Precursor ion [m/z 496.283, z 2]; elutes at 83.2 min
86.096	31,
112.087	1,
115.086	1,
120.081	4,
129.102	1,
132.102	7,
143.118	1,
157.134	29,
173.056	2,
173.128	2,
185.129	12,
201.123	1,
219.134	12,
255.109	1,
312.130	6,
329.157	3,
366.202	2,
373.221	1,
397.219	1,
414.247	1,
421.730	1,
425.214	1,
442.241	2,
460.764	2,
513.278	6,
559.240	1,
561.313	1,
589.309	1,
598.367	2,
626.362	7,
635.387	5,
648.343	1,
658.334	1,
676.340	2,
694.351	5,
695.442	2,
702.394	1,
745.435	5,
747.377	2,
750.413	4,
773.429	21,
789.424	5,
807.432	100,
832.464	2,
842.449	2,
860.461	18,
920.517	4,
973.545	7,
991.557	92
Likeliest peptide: ALGDRIFSL
Estimated probability: 0.99
Alternatives: n/a
Modified residues: none
Molecular formula: C45H74N12O13
Share of listed intensity explained: 90%
Cleavages seen: 8 of 8
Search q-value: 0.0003
Protein match: Integrin alpha-11 (ITGA11, Q9UKX5)
Protein positions: 344-352
Organism: Homo sapiens
Residues the ladder does not order: none
Annotated peaks:
| m/z | ion |
|---|---|
| 86.096 | L/I immonium |
| 112.087 | R-NH3 immonium |
| 120.081 | F immonium |
| 132.102 | y1 |
| 157.134 | a2 |
| 173.056 | int(GD) |
| 185.129 | b2 |
| 201.123 | y2-H2O |
| 219.134 | y2 |
| 329.157 | int(GDR) |
| 366.202 | y3 |
| 421.730 | b8-H2O²⁺ |
| 442.241 | int(LGDR) |
| 460.764 | y8²⁺ |
| 513.278 | b5 |
| 598.367 | a6 |
| 626.362 | b6 |
| 635.387 | y5 |
| 745.435 | a7 |
| 750.413 | y6 |
| 773.429 | b7 |
| 789.424 | y7-H2O |
| 807.432 | y7 |
| 832.464 | a8 |
| 842.449 | b8-H2O |
| 860.461 | b8 |
| 920.517 | y8 |
| 991.557 | precursor |

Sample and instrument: The biological source of the sample is Homo sapiens. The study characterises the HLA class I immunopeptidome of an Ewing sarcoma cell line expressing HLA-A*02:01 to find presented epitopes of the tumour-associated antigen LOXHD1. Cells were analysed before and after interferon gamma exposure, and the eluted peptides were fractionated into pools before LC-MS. Sample details: run type: fraction series; strain: SK-N-MC expressing HLA-A*02:01; material: cells; health: Ewing sarcoma; treatment: untreated; extract: HLA class I peptides (bb7.2 immunoprecipitation); fraction: 1. Data were acquired on peptides that had not been treated with a protease. Spectrometer: Orbitrap Fusion.